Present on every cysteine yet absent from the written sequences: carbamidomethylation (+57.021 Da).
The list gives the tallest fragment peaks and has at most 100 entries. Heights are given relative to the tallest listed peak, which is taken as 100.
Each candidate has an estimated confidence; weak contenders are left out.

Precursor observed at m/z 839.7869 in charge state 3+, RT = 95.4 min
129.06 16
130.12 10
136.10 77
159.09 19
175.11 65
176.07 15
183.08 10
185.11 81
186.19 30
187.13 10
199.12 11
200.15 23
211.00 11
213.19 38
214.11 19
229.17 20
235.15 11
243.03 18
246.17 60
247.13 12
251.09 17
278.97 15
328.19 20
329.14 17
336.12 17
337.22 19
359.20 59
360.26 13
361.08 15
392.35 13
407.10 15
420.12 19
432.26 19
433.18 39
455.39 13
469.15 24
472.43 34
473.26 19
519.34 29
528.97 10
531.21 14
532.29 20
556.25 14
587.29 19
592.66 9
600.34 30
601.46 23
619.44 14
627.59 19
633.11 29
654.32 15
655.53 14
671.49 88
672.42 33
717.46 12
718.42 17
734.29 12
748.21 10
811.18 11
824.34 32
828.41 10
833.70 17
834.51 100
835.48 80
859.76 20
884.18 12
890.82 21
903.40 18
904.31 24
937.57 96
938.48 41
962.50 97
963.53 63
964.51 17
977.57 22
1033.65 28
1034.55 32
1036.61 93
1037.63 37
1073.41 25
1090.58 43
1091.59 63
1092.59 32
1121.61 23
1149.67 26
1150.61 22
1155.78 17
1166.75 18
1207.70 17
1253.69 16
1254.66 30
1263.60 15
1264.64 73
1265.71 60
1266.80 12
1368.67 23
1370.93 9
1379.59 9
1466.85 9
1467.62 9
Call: ASESPRPVLVIDYGAQYAQLIAR
Match confidence: 0.99
Other contenders: none close
Modified residues: none
Chemical formula: C113H181N31O34
Calculated monoisotopic mass: 2516.3387 Da
Precursor mass error: +0.1 ppm
Matched intensity: 50%
Bonds covered: 16 of 22
Organism: Mycolicibacterium smegmatis
Observed mass: 2516.339 Da
Order not fixed by the main ion series: A1-S2, E3-V8
Annotated peaks:
175.11 y(1)
246.17 y(2)
359.20 y(3)
472.43 y(4)
600.34 y(5)
671.49 y(6)
834.51 y(7)
962.50 y(8)
1033.65 y(9)
1090.58 y(10)
1253.69 y(11)
627.59 y(11)²⁺
1368.67 y(12)
159.09 b(2)
824.34 b(8)
937.57 b(9)
1036.61 b(10)
1149.67 b(11)
1264.64 b(12)
633.11 b(12)²⁺
229.17 y(2)-NH3
136.10 imm Y
360.26 y(3) 13C
672.42 y(6) 13C
938.48 b(9) 13C
963.53 y(8) 13C
1037.63 b(10) 13C
1150.61 b(11) 13C
1265.71 b(12) 13C

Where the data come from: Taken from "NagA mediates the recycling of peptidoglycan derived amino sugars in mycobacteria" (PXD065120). Sample species: Mycolicibacterium smegmatis. Recorded for this sample: material: whole cells; medium: Middlebrook 7H9; time: mid-exponential phase (OD600 0.8); genotype: wild type. The peptides result from digestion with trypsin. Acquired on Orbitrap Fusion. Low-resolution MS/MS; allow 0.5 m/z on fragment masses.